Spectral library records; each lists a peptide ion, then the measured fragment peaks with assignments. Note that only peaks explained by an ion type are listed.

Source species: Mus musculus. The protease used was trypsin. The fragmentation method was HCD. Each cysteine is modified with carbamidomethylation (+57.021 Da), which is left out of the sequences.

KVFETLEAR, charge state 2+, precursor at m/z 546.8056
84.081 87 imm(K-NH3)
86.097 100 imm(L/I)
102.055 15 imm(E)
120.081 46 imm(F)
175.119 55 y1
211.144 12 b2-NH3
228.170 12 b2
246.156 27 y2
589.330 21 y5
718.370 20 y6
865.439 68 y7
964.512 24 y8
Certainty: 99%

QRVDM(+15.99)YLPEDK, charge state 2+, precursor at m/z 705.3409
129.102 100 y1-H2O
130.086 28 y1-NH3
136.076 44 imm(Y)
147.113 71 y1
262.139 57 y2
342.127 25 internal PED
488.235 88 y4
499.261 15 b4
641.307 14 y10²⁺
673.340 85 prec-CH4SO²⁺
809.356 16 b6
858.446 33 b7-CH4SO
894.449 22 a7
922.443 51 b7
Certainty: 99%

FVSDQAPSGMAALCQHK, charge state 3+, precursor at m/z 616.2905
129.102 10 y1-H2O
147.113 9 y1
203.066 11 internal SD
219.149 100 a2
244.092 11 internal DQ
247.144 21 b2
284.172 10 y2
331.124 33 internal SDQ
402.161 20 internal SDQA
572.259 18 y4
600.286 39 y11²⁺
635.804 12 y12²⁺
685.344 16 y5
756.384 21 y6
827.421 26 y7
958.450 8 y8
1015.482 9 y9
1102.510 14 y10
1199.565 63 y11
1270.588 5 y12
Certainty: 99%